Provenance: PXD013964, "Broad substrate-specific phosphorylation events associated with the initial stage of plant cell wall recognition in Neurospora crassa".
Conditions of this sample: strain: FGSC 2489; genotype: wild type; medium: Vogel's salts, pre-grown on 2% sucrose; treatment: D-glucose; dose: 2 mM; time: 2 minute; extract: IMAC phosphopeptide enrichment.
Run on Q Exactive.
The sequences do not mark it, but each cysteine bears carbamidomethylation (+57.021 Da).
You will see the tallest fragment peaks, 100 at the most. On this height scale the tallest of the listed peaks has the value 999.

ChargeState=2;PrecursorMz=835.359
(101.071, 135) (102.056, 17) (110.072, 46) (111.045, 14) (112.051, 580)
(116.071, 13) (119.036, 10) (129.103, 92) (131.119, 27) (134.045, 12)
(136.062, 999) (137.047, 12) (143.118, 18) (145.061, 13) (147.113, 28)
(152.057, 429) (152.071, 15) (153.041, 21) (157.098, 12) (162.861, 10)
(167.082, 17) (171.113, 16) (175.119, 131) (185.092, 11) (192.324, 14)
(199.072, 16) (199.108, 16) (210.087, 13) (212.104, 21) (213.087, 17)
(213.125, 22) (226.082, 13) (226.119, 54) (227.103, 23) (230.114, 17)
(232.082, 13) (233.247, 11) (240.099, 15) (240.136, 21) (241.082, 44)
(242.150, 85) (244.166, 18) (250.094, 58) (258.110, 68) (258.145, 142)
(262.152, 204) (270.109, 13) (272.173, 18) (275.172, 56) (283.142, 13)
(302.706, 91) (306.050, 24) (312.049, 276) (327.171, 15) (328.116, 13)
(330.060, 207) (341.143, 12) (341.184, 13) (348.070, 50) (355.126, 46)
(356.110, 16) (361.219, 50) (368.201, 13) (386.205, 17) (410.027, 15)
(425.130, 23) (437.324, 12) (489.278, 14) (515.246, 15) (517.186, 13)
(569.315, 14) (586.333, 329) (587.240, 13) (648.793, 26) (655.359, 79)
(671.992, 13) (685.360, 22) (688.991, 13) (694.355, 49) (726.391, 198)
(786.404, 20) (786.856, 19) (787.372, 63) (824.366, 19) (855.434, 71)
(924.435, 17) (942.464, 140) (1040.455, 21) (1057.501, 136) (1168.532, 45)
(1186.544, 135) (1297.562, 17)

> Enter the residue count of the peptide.
It contains 15 residues.

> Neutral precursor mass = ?
That works out to 1668.703 Da: (m/z − 1.00728) × 2.

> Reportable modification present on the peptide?
Yes. Modification(s): phosphorylation on S10.

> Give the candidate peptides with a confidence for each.
1. SGLQEDSEAS[+79.9663]PQVSR [high]

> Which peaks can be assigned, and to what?
101.071 = imm. Q; 102.056 = imm. E; 145.061 = b2; 175.119 = y1; 240.136 = b3-H2O; 258.145 = b3; 262.152 = y2; 361.219 = y3; 386.205 = b4; 489.278 = y4; 515.246 = b5; 586.333 = y5; 655.359 = y6-H3PO4; 726.391 = y7-H3PO4; 824.366 = y7; 855.434 = y8-H3PO4; 942.464 = y9-H3PO4; 1057.501 = y10-H3PO4; 1186.544 = y11-H3PO4

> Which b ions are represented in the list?
b2, b3, b4 and b5.

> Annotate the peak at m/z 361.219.
mz=361.219; ion=y3; description=the last 3 residues (VSR), charge 1+

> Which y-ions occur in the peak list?
y1, y2, y3, y4, y5 and y7.